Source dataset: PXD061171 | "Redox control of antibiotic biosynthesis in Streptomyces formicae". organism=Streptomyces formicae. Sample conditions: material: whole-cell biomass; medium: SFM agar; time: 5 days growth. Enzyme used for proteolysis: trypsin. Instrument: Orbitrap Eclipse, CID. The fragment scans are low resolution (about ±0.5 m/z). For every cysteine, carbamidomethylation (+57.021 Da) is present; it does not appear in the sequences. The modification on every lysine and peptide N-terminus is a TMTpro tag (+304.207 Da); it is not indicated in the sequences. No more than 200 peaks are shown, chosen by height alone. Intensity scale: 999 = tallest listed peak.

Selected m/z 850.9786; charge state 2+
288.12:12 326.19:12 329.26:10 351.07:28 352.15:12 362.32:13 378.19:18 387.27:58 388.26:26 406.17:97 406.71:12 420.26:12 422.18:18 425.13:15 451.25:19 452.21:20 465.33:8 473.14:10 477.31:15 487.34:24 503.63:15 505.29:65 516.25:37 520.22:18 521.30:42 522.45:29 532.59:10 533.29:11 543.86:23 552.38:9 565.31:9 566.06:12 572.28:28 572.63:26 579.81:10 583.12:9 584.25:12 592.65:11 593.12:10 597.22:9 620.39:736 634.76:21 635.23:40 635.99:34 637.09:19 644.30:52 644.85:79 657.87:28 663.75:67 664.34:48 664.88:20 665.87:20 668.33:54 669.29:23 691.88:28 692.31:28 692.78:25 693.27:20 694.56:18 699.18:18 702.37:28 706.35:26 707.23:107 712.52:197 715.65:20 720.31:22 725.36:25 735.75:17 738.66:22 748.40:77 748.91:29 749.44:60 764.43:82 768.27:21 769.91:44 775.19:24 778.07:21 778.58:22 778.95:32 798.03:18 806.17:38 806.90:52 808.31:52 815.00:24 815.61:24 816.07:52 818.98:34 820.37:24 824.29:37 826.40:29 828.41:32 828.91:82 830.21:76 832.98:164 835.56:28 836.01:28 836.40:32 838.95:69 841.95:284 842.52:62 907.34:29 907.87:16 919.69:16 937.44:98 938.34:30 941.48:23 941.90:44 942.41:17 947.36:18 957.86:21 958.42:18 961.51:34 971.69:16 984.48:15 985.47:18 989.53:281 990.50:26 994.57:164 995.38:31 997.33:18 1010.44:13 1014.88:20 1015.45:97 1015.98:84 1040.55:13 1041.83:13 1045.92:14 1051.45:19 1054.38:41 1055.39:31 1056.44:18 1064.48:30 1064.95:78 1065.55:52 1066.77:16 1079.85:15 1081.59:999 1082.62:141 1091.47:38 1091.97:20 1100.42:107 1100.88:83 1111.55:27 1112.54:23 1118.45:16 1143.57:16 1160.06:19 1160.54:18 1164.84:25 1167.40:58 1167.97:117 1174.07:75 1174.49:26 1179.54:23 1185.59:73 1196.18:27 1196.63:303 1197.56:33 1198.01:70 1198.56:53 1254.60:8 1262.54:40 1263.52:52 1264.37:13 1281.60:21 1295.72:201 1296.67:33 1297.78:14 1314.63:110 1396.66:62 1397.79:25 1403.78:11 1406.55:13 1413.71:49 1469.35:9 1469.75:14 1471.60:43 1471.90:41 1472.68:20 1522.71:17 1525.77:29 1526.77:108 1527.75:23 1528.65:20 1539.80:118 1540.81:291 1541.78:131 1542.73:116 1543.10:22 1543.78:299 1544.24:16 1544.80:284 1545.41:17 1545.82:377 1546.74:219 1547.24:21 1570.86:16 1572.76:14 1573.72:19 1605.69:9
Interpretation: TVDSGPQPVEVLR - 99%
Modified residues: only the fixed ones; Calculated monoisotopic mass: 1699.9429 Da; Bonds covered: 10 of 12; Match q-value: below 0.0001; From protein: O-methyltransferase (KY5_5252c, A0A291QEP1); Location: 207-219; Residues the ladder does not order: P6-Q7, P8-V9
Annotation:
387.27	y3
516.25	y4
712.52	y6
937.44	y8
994.57	y9
1081.59	y10
1196.63	y11
1295.72	y12
406.17	b1
505.29	b2
620.39	b3
764.43	b5
989.53	b7
1185.59	b9
1314.63	b10
1413.71	b11
1526.77	b12
487.34	b2-H2O
1396.66	b11-NH3
841.95	parent-H2O^2
938.34	y8 iso1
990.50	b7 iso1
995.38	y9 iso1
1082.62	y10 iso1
1197.56	y11 iso1
1397.79	b11-NH3 iso1
1527.75	b12 iso1